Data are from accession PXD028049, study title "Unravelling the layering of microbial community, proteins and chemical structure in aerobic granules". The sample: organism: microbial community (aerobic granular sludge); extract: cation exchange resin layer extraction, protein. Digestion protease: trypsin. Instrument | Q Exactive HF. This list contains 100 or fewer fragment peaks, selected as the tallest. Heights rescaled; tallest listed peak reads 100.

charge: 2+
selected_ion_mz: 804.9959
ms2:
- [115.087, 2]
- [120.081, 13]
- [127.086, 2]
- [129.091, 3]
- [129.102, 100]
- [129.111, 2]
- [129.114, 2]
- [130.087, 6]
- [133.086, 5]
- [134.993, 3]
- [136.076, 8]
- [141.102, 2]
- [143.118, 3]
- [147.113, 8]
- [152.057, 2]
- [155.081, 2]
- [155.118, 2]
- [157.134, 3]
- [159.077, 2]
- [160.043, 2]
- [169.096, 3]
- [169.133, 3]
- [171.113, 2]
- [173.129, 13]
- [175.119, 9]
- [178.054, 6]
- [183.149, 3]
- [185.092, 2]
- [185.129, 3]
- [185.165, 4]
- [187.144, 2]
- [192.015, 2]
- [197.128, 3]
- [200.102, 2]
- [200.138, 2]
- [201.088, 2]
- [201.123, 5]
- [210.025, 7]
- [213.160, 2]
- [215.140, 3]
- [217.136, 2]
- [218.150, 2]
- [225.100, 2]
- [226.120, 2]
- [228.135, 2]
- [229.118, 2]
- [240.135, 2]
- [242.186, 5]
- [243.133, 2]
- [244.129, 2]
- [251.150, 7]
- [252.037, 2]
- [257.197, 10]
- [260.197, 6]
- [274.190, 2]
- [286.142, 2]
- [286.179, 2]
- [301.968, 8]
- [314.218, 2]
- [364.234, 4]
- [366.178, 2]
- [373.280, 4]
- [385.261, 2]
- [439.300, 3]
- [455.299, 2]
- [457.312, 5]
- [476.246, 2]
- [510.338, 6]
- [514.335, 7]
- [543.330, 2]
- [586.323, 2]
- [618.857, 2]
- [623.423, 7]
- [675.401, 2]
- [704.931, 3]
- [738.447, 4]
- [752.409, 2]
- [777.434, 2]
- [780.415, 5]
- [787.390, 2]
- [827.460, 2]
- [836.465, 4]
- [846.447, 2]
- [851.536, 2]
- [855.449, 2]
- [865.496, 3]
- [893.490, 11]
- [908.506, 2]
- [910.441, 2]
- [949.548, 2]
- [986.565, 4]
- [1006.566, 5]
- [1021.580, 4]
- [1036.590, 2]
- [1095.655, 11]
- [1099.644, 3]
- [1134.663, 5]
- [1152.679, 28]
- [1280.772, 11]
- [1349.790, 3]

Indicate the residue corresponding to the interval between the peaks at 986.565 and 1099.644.
The gap is 113.079, which matches leucine or isoleucine (L/I), residue mass 113.084.

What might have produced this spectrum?
SLKKGPFIDLHLLK (prob. 0.99)

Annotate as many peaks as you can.
- 147.113: y1+
- 260.197: y2+
- 373.280: y3+
- 510.338: y4+
- 623.423: y5+
- 738.447: y6+
- 851.536: y7+
- 1095.655: y9+
- 1152.679: y10+
- 1280.772: y11+
- 704.931: y12++
- 201.123: b2+
- 457.312: b4+
- 514.335: b5+
- 986.565: b9+
- 1099.644: b10+
- 618.857: b11++
- 1349.790: b12+
- 675.401: b12++
- 129.102: y1-H2O+
- 130.087: y1-NH3+
- 242.186: y2-H2O+
- 1134.663: y10-H2O+
- 439.300: b4-H2O+
- 173.129: a2+
- 314.218: KKG internal
- 364.234: LHL internal
- 366.178: DLH internal
- 586.323: PFIDL internal
- 120.081: imm. F